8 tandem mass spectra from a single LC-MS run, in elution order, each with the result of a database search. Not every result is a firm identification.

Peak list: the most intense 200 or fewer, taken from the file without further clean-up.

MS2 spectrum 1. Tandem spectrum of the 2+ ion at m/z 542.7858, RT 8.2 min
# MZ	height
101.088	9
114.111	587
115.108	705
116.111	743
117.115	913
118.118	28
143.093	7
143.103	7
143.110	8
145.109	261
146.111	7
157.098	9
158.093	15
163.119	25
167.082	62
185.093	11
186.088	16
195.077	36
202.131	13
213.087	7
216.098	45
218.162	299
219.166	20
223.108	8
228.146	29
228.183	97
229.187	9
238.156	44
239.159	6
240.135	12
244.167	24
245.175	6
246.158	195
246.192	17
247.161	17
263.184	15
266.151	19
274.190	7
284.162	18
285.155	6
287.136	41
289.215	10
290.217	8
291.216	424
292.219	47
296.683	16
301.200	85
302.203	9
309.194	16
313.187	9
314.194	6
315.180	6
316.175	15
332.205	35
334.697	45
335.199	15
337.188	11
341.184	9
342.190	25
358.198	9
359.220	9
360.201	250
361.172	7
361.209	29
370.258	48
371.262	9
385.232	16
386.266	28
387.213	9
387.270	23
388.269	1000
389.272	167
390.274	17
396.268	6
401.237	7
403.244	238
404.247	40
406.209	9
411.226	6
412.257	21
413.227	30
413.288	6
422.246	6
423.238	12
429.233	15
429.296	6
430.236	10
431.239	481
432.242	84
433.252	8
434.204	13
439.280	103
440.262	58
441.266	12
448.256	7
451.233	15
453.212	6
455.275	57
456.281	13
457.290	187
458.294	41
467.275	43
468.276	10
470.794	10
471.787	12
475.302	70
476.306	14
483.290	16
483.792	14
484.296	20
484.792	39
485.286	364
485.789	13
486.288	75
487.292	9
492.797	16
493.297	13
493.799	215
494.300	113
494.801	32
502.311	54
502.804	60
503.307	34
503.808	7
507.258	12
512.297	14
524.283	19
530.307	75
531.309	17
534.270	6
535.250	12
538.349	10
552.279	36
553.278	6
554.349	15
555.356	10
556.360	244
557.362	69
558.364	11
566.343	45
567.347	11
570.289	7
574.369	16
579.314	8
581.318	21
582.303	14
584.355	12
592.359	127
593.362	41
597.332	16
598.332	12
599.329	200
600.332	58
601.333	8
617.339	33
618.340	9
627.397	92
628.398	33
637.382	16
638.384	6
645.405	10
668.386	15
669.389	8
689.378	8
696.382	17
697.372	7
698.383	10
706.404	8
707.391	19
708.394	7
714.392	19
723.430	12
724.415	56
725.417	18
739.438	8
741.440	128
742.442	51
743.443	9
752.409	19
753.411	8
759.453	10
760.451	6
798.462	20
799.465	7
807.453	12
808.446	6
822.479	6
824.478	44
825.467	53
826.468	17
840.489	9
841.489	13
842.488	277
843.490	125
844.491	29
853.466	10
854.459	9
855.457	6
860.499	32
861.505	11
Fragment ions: reporter ion (114.111); reporter ion (115.108); reporter ion (116.111); reporter ion (117.115); reporter ion iso1 (118.118); intact tag (145.109); intact tag iso1 (146.111); internal-NA-CO (158.093); internal-NA (186.088); a1 (218.162); a1 iso1 (219.166); b1 (246.158); b1 iso1 (247.161); y1-NH3 (274.190); internal-NAV (285.155); y1 (291.216); y1 iso1 (292.219); a2 (332.205); b2-H2O (342.190); b2 (360.201); y2-H2O (370.258); y2-H2O iso1 (371.262); y2 (388.269); y2 iso1 (389.272); y2 iso2 (390.274); a3 (403.244); a3 iso1 (404.247); b3-H2O (413.227); b3 (431.239); b3 iso1 (432.242); y3-H3PO4 (457.290); y3-H3PO4 iso1 (458.294); precursor-H3PO4²⁺ (493.799); precursor-H3PO4²⁺ iso1 (494.300); precursor-H3PO4²⁺ iso2 (494.801); a4 (502.311); b4-H2O (512.297); b4 (530.307); b4 iso1 (531.309); precursor-NH3²⁺ (534.270); y4-H3PO4 (556.360); y4-H3PO4 iso1 (557.362); y4-H3PO4 iso2 (558.364); b5-H3PO4 (599.329); b5-H3PO4 iso1 (600.332); b5-H3PO4 iso2 (601.333); y5-H3PO4 (627.397); y5-H3PO4 iso1 (628.398); b6-H3PO4 (696.382); y6-H3PO4 (741.440); y6-H3PO4 iso1 (742.442); y6-H3PO4 iso2 (743.443)
Best match: [+144.1021]-TNAVS[+79.9663]PK[+144.1021] (99%)
Monoisotopic mass: 1083.5569 Da
Mass error: +0.1 ppm
Explained intensity: 70%

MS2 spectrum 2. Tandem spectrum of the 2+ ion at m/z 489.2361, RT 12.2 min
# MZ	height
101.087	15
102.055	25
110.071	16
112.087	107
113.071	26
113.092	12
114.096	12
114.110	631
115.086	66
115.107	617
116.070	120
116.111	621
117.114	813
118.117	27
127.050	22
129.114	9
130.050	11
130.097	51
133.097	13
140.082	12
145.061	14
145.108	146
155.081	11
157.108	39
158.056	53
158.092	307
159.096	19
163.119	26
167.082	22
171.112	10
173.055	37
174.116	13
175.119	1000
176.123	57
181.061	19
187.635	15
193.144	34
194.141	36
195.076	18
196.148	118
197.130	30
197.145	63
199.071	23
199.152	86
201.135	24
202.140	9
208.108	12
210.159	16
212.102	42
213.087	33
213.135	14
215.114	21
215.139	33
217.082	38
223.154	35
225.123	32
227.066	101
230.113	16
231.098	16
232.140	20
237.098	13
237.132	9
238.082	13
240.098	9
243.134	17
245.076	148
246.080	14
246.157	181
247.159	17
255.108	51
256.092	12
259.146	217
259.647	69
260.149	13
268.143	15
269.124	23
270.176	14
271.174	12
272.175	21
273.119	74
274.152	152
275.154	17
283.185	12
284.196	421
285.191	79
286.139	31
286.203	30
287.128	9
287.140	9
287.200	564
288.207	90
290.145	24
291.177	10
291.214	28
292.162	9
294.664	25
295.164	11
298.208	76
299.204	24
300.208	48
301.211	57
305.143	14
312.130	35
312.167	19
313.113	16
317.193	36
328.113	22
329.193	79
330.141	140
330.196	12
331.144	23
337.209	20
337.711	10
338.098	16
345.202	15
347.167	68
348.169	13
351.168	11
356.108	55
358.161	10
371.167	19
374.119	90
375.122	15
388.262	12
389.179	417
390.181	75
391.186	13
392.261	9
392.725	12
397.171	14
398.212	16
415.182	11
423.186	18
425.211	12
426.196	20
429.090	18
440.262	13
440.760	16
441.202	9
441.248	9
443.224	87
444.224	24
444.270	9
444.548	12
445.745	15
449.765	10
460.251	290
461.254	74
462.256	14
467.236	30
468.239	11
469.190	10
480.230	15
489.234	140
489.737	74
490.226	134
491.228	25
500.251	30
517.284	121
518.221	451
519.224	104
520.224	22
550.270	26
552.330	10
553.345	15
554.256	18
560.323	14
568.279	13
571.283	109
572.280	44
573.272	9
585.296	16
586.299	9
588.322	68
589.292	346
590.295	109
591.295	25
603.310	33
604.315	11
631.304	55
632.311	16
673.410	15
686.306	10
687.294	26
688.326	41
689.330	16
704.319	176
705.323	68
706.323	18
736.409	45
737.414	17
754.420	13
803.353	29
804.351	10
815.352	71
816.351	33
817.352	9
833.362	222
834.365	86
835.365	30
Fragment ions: imm E (102.055); imm R-NH3 (112.087); imm R-NH3 iso1 (113.092); reporter ion (114.110); reporter ion (115.107); reporter ion (116.111); reporter ion (117.114); reporter ion iso1 (118.117); imm R (129.114); internal-GD-CO (145.061); intact tag (145.108); y1-H2O (157.108); y1-NH3 (158.092); y1-NH3 iso1 (159.096); internal-LG (171.112); internal-GD (173.055); y1 (175.119); y1 iso1 (176.123); internal-EL-CO (215.139); internal-DE-CO (217.082); internal-EL-H2O (225.123); internal-DE-H2O (227.066); internal-EL (243.134); internal-DE (245.076); internal-DE iso1 (246.080); a1 (246.157); a1 iso1 (247.159); y2-NH3 (273.119); b1 (274.152); b1 iso1 (275.154); internal-LGD (286.139); internal-LGD iso1 (287.140); y2 (290.145); y3-NH3 (330.141); y3-NH3 iso1 (331.144); y3 (347.167); y3 iso1 (348.169); internal-DEL (358.161); b2-H2O (371.167); b2 (389.179); b2 iso1 (390.181); b2 iso2 (391.186); internal-DELG (415.182); y4-NH3 (443.224); y4-NH3 iso1 (444.224); y4 (460.251); y4 iso1 (461.254); y4 iso2 (462.256); precursor-H2O²⁺ (480.230); precursor²⁺ (489.234); precursor²⁺ iso1 (489.737); b3 (518.221); b3 iso1 (519.224); b3 iso2 (520.224); y5-H2O (571.283); y5 (589.292); y5 iso1 (590.295); y5 iso2 (591.295); a4 (603.310); a4 iso1 (604.315); b4 (631.304); b4 iso1 (632.311); y6-H2O (686.306); y6-NH3 (687.294); b5 (688.326); b5 iso1 (689.330); y6 (704.319); y6 iso1 (705.323); y6 iso2 (706.323); b6 (803.353); b6 iso1 (804.351)
Best match: [+144.1021]-EDELGDR (99%)
Monoisotopic mass: 976.4583 Da
Mass error: -0.7 ppm
Explained intensity: 63%

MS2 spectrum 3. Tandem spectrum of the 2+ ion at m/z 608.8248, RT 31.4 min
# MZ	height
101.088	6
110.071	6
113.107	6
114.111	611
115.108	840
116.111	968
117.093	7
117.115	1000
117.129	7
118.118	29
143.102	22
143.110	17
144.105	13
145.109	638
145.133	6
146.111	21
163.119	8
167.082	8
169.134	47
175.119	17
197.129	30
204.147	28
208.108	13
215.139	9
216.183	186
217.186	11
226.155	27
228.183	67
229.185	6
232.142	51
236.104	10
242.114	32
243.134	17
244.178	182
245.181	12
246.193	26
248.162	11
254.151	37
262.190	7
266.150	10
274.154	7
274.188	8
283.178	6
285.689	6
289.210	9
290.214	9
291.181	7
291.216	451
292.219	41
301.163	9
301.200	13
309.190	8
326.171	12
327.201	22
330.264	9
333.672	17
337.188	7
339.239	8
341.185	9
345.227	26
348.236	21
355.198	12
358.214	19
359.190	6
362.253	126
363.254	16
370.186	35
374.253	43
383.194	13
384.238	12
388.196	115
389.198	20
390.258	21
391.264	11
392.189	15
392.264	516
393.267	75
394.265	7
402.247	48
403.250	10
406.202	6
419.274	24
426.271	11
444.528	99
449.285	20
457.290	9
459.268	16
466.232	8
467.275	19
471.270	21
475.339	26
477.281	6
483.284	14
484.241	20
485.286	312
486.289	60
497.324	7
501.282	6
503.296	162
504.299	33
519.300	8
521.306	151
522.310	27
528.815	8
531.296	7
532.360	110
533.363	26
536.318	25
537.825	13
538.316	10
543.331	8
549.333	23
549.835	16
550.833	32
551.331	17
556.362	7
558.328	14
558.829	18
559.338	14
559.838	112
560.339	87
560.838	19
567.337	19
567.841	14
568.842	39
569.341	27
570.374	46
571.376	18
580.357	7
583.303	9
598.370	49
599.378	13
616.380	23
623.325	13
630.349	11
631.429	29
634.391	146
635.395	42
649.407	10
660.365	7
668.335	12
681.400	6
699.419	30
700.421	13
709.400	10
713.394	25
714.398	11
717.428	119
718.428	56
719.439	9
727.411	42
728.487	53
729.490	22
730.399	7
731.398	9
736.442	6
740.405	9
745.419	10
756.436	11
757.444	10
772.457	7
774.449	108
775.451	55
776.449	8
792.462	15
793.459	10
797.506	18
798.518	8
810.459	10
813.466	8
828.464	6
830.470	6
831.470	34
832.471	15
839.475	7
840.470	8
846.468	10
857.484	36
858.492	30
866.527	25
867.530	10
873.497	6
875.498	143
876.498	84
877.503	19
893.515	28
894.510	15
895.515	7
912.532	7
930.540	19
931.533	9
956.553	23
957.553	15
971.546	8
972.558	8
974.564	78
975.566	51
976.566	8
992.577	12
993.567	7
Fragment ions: reporter ion (114.111); reporter ion (115.108); reporter ion (116.111); reporter ion (117.115); reporter ion iso1 (118.118); intact tag (145.109); intact tag iso1 (146.111); internal-LE-CO (215.139); a1 (216.183); a1 iso1 (217.186); internal-LE (243.134); b1 (244.178); b1 iso1 (245.181); y1-NH3 (274.188); y1 (291.216); y1 iso1 (292.219); y4-NH3²⁺ (309.190); b2 (345.227); a3 (374.253); b3-H2O (384.238); y2 (392.264); y2 iso1 (393.267); b3 (402.247); b3 iso1 (403.250); b4-H3PO4 (485.286); b4-H3PO4 iso1 (486.289); y3-H2O (503.296); y3-H2O iso1 (504.299); y3 (521.306); y3 iso1 (522.310); precursor-H3PO4²⁺ (559.838); precursor-H3PO4²⁺ iso1 (560.339); precursor-H3PO4²⁺ iso2 (560.838); b5-H3PO4 (598.370); b5-H3PO4 iso1 (599.378); y4-H2O (616.380); y4 (634.391); y4 iso1 (635.395); y5-H3PO4 (717.428); y5-H3PO4 iso1 (718.428); b6-H3PO4 (727.411); y6-H3PO4 (774.449); y6-H3PO4 iso1 (775.451); y6-H3PO4 iso2 (776.449); b7-H3PO4 (828.464); y7-H3PO4 (875.498); y7-H3PO4 iso1 (876.498); y7-H3PO4 iso2 (877.503)
Best match: [+144.1021]-VTGT[+79.9663]LETK[+144.1021] (99%)
Monoisotopic mass: 1215.6356 Da
Mass error: -0.4 ppm
Explained intensity: 73%

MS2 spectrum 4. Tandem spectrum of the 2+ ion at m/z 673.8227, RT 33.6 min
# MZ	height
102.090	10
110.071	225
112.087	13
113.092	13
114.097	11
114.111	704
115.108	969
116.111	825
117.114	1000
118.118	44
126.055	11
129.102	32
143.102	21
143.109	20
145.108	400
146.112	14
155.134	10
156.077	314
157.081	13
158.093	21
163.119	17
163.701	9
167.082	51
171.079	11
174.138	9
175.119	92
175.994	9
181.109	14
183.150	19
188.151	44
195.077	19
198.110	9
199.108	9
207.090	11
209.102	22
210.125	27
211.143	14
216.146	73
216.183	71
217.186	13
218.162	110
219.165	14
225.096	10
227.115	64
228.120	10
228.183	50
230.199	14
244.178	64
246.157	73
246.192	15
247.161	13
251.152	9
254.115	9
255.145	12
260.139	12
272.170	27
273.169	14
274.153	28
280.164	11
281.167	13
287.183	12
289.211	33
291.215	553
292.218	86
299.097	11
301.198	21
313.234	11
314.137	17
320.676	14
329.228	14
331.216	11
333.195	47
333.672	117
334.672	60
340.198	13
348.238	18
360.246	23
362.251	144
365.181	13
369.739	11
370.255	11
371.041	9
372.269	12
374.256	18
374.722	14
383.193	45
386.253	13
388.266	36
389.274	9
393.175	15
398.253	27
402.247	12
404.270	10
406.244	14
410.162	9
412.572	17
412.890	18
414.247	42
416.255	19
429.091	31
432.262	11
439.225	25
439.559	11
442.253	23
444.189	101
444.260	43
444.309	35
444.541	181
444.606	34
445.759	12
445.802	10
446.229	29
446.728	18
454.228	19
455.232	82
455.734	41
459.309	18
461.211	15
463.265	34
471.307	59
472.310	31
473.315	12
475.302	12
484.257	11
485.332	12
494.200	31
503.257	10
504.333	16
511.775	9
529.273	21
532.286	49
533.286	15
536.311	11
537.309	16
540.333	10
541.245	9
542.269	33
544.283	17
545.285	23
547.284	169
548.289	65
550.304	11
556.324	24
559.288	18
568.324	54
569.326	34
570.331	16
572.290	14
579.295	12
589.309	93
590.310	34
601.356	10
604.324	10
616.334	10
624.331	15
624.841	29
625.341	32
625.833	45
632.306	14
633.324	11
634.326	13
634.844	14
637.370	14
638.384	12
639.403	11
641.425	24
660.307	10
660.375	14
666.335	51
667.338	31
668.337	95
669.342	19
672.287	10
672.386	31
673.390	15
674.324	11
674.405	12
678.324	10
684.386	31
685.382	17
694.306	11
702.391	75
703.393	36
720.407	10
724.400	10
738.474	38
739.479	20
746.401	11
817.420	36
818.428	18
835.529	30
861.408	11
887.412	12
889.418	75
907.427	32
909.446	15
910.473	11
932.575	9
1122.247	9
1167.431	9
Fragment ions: reporter ion (114.111); reporter ion (115.108); reporter ion (116.111); reporter ion (117.114); reporter ion iso1 (118.118); intact tag (145.108); intact tag iso1 (146.112); a1 (216.183); a1 iso1 (217.186); b1 (244.178); y1 (291.215); y1 iso1 (292.218); b2 (331.216); a3 (404.270); y2 (406.244); b3-H2O (414.247); b3 (432.262); y3 (463.265); y9-H3PO4²⁺ (503.257); b4-H2O (529.273); y4-H3PO4 (532.286); y4-H3PO4 iso1 (533.286); b4 (547.284); b4 iso1 (548.289); y5-H3PO4 (589.309); y5-H3PO4 iso1 (590.310); precursor-H3PO4²⁺ (624.841); precursor-H3PO4²⁺ iso1 (625.341); b5 (660.375); y6-H3PO4 (702.391); y6-H3PO4 iso1 (703.393); y7-H3PO4 (817.420); y7-H3PO4 iso1 (818.428)
Best match: [+144.1021]-VSTDLGS[+79.9663]GDK[+144.1021] (99%)
Monoisotopic mass: 1345.6370 Da
Mass error: -4.6 ppm
Explained intensity: 55%

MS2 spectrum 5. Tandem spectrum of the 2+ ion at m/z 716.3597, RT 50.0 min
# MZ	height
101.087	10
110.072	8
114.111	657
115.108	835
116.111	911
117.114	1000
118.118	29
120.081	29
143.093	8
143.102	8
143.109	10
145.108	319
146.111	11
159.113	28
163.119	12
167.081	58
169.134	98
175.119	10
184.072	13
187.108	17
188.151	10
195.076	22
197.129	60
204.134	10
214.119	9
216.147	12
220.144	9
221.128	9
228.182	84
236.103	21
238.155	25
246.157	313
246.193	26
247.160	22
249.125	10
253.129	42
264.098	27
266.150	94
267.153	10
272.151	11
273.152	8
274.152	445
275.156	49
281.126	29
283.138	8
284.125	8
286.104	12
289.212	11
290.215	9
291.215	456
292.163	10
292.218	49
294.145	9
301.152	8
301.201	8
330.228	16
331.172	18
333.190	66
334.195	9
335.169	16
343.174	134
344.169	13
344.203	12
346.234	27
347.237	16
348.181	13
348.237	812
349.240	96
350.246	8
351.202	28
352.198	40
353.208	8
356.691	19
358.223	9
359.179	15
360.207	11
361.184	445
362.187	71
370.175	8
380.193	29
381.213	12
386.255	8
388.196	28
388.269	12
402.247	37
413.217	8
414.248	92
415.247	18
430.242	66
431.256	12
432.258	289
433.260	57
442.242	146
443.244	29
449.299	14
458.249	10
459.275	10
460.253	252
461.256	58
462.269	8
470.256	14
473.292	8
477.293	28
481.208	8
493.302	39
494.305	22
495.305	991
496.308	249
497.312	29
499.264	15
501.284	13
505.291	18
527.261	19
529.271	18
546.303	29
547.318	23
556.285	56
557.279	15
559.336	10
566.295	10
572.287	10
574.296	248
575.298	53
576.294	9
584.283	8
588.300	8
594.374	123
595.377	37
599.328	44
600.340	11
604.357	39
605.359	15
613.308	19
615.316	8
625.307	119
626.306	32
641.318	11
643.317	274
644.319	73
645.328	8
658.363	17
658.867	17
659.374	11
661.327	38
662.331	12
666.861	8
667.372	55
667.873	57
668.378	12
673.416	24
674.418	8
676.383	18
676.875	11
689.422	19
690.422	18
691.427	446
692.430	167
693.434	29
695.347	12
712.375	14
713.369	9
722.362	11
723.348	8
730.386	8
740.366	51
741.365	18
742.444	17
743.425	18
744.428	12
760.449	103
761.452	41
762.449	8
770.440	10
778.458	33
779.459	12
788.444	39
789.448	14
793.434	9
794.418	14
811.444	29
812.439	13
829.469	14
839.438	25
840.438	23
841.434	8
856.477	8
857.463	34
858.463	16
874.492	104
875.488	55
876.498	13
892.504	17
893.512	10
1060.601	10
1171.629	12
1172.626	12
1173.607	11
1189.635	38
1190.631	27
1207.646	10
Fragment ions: reporter ion (114.111); reporter ion (115.108); reporter ion (116.111); reporter ion (117.114); reporter ion iso1 (118.118); imm F (120.081); intact tag (145.108); intact tag iso1 (146.111); internal-SV-CO (159.113); internal-PV-CO (169.134); internal-SV (187.108); internal-PV (197.129); internal-VN (214.119); a1 (246.157); a1 iso1 (247.160); b1 (274.152); b1 iso1 (275.156); internal-SVN-H2O (283.138); y1 (291.215); y1 iso1 (292.218); internal-SVN (301.152); y2-H2O (330.228); a2 (333.190); a2 iso1 (334.195); b2-H2O (343.174); y2 (348.237); y2 iso1 (349.240); y2 iso2 (350.246); b2 (361.184); b2 iso1 (362.187); a3 (432.258); a3 iso1 (433.260); b3-H2O (442.242); b3-H2O iso1 (443.244); b3 (460.253); b3 iso1 (461.256); y3-H2O (477.293); y3 (495.305); y3 iso1 (496.308); y3 iso2 (497.312); y8-H2O²⁺ (527.261); a4 (546.303); b4-H2O (556.285); b4 (574.296); b4 iso1 (575.298); y4 (594.374); y4 iso1 (595.377); b5-H3PO4 (643.317); b5-H3PO4 iso1 (644.319); b5-H3PO4 iso2 (645.328); precursor-H3PO4²⁺ (667.372); precursor-H3PO4²⁺ iso1 (667.873); precursor-H3PO4²⁺ iso2 (668.378); y5 (691.427); y5 iso1 (692.430); y5 iso2 (693.434); b6-H3PO4 (740.366); b6-H3PO4 iso1 (741.365); y6-H3PO4 (760.449); y6-H3PO4 iso1 (761.452); y6-H3PO4 iso2 (762.449); b7-H3PO4 (839.438); b7-H3PO4 iso1 (840.438); b7-H3PO4 iso2 (841.434); y7-H3PO4 (874.492); y7-H3PO4 iso1 (875.488); y7-H3PO4 iso2 (876.498); y9-H3PO4 (1060.601)
Best match: [+144.1021]-ESVNS[+79.9663]PVFGK[+144.1021] (99%)
Monoisotopic mass: 1430.7050 Da
Mass error: -0.1 ppm
Explained intensity: 82%

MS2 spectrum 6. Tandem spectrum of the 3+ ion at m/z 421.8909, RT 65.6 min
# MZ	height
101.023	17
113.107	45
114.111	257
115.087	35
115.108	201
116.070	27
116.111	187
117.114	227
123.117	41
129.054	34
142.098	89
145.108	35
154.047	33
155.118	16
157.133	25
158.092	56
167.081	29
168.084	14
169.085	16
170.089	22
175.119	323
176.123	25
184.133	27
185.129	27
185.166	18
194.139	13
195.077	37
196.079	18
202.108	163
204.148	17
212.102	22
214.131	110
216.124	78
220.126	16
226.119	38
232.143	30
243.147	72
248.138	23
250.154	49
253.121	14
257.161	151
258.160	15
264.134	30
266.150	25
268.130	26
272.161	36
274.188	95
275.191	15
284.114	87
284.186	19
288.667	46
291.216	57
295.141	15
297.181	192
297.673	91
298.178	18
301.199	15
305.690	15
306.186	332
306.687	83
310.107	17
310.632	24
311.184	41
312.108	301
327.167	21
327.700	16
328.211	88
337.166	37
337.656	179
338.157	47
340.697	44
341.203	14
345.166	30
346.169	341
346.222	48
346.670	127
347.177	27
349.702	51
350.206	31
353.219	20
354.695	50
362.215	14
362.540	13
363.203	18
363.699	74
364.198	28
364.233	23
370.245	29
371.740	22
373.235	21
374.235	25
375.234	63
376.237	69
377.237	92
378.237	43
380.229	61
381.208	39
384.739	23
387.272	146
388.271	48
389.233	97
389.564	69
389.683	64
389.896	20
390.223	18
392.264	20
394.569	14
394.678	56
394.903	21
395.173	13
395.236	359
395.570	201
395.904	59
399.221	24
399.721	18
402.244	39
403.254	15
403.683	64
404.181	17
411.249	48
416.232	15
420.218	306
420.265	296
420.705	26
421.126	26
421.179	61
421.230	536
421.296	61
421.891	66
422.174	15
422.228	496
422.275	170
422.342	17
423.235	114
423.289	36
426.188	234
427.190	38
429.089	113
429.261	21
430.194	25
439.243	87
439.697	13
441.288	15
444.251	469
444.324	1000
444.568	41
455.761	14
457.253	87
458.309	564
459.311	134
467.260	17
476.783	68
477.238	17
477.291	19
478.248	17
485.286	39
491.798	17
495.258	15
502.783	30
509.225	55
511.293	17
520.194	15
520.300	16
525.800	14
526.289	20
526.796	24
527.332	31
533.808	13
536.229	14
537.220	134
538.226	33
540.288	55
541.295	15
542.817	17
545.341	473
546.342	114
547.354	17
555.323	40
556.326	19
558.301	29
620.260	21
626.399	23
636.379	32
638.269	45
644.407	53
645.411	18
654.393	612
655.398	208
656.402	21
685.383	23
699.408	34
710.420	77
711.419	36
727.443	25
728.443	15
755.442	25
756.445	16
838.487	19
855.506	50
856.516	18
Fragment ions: reporter ion (114.111); reporter ion (115.108); reporter ion (116.111); reporter ion (117.114); intact tag (145.108); y1-NH3 (158.092); y1 (175.119); y1 iso1 (176.123); a1 (284.114); b2-H3PO4 (311.184); b1 (312.108); precursor-H3PO4³⁺ (389.233); precursor-H3PO4³⁺ iso1 (389.564); precursor-H3PO4³⁺ iso2 (389.896); precursor³⁺ (421.891); b3-H3PO4 (439.243); y9²⁺ (476.783); a3 (509.225); b3-NH3 (520.194); b3 (537.220); b3 iso1 (538.226); y7-NH3 (710.420); y7-NH3 iso1 (711.419); y7 (727.443); y7 iso1 (728.443); y8-NH3 (838.487); y8 (855.506); y8 iso1 (856.516)
Best match: [+144.1021]-S[+79.9663]PQPAAVLTR (90%)
Monoisotopic mass: 1262.6506 Da
Mass error: +0.2 ppm
Explained intensity: 17%

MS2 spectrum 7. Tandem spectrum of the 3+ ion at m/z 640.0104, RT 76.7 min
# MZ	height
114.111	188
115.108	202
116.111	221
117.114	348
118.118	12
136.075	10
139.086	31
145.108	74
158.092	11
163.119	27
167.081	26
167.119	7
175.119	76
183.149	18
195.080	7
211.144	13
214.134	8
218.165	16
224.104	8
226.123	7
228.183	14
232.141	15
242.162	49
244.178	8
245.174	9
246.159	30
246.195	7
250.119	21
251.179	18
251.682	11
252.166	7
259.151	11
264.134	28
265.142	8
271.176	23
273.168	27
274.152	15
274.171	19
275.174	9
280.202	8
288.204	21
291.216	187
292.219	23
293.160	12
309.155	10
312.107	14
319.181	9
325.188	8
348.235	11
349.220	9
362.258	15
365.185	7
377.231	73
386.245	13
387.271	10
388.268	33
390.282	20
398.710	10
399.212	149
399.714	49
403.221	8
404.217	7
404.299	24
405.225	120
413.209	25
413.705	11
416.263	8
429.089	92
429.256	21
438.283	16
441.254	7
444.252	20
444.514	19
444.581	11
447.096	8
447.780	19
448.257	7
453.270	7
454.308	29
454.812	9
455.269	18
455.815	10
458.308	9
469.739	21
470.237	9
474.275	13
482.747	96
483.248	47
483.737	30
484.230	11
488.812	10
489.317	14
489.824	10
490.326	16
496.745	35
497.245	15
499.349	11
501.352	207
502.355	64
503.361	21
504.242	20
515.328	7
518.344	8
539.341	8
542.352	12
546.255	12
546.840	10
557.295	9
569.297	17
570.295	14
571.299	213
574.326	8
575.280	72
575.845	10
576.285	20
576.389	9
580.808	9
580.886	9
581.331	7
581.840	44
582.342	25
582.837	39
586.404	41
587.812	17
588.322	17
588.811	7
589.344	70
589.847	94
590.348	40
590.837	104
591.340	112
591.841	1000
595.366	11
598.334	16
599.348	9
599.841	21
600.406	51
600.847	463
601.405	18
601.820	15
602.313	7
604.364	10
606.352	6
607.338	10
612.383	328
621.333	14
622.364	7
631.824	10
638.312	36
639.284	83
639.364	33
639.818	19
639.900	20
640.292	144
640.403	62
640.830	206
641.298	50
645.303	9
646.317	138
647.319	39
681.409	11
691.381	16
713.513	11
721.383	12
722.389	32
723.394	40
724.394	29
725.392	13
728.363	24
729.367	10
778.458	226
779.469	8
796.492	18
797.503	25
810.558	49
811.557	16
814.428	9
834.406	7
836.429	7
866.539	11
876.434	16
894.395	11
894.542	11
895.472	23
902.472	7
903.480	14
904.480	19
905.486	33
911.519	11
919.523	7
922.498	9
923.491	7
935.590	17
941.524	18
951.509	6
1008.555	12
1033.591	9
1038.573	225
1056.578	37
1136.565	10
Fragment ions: reporter ion (114.111); reporter ion (115.108); reporter ion (116.111); reporter ion (117.114); reporter ion iso1 (118.118); intact tag (145.108); a1 (246.159); y3²⁺ (251.179); y3²⁺ iso1 (251.682); b1 (274.152); y1 (291.216); y1 iso1 (292.219); y2-NH3 (387.271); y2 (404.299); y7²⁺ (454.308); y7²⁺ iso1 (454.812); y3 (501.352); y3 iso1 (502.355); y3 iso2 (503.361); b3 (504.242); y9-H3PO4²⁺ (539.341); b4 (575.280); b4 iso1 (576.285); b5 (646.317); b5 iso1 (647.319); y6 (810.558); y6 iso1 (811.557); y14-NH3²⁺ (814.428)
Best match: [+144.1021]-ETEAAPTS[+79.9663]PPIVPLK[+144.1021] (80%) or [+144.1021]-ETEAAPT[+79.9663]SPPIVPLK[+144.1021] (10%)
The doubt is over which residue is modified.

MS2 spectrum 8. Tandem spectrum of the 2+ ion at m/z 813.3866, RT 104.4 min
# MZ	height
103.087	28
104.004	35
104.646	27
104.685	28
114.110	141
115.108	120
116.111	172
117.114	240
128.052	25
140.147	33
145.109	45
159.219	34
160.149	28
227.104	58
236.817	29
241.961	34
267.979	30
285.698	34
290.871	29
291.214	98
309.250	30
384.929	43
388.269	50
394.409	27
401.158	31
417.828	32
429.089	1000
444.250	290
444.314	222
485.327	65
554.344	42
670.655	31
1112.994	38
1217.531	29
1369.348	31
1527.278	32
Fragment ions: reporter ion (114.110); reporter ion (115.108); reporter ion (116.111); reporter ion (117.114); intact tag (145.109); y1 (291.214); y2 (388.269); b2 (444.250)
Best match: [+42.0106]-K[+144.1021]EVVY[+79.9663]WS[+79.9663]PK[+144.1021] (90%)
Monoisotopic mass: 1624.7547 Da
Mass error: +2.4 ppm
Explained intensity: 35%

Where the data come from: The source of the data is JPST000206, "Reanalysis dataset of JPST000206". The analysed material came from Homo sapiens. Quantitative phosphoproteomics comparing a metastatic clone of the colorectal cancer cell line HCT116 with its non-metastatic parent clone. Recorded for this sample: strain: HCT116; material: cells; extract: IMAC phosphopeptide enrichment; itraq mix: metastatic clone (116, 117) and non-metastatic parent clone (114, 115). The protease here was trypsin. Instrument = LTQ Orbitrap Velos.